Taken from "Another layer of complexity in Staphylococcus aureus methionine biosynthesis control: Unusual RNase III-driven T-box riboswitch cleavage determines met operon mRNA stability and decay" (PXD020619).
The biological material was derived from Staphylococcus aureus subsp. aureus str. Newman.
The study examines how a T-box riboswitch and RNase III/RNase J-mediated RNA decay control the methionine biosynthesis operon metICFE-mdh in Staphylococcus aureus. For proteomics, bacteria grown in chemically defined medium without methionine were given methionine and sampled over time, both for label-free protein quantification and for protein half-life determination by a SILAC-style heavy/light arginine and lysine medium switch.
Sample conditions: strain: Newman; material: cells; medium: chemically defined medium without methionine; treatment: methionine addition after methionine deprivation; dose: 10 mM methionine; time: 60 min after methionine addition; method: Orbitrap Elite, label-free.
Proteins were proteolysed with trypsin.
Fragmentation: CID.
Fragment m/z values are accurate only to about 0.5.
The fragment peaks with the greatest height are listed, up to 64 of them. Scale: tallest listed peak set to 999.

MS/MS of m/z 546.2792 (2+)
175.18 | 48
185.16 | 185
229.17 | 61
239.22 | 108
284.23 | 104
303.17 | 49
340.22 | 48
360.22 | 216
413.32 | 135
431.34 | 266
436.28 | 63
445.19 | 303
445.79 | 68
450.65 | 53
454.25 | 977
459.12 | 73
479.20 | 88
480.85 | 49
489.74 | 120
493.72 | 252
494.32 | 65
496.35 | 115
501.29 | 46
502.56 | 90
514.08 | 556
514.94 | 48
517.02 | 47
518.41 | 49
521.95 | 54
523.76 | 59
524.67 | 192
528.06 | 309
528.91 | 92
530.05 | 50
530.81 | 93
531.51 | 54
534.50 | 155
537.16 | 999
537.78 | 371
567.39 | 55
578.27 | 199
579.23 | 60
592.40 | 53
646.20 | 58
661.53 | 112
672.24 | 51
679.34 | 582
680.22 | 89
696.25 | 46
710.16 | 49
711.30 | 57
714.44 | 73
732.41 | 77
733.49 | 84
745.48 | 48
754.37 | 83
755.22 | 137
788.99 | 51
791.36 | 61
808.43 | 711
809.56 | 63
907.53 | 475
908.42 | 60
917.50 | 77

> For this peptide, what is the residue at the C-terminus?
R, that is, arginine.

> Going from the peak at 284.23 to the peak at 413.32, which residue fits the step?
The two peaks differ by 129.09; this matches glutamate (E), residue mass 129.04.

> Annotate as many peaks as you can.
y1 +R at 175.18, y2 +Q at 303.17, y3 +G at 360.22, y4 +A at 431.34, y5 +M[Oxidation] at 578.27, y6 +T at 679.34, y6 2+ at 340.22, y7 +E at 808.43, y8 +V at 907.53, y8 2+ at 454.25, y9 2+ +A at 489.74, b2 +IA at 185.16, b3 +V at 284.23, b4 +E at 413.32, b7 +TM[Oxidation]A at 732.41, b9 +GQ at 917.50, y7-NH3 at 791.36, b5-H2O at 496.35, b7-H2O at 714.44, precursor-H2O 2+ at 537.16, y5 isotope at 579.23, y6 isotope at 680.22, y7 isotope at 809.56, y8 isotope at 908.42

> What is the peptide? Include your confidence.
IAVETM[Oxidation]AGQR (99%)

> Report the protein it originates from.
Uncharacterized protein (QU38_14935, A0AA40JJY6), residues 16 to 25; number of other genes with the same peptide: 1.

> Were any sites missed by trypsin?
Count: 0.

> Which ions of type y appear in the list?
y1, y2, y3, y4, y5, y6, y7, y8 and y9.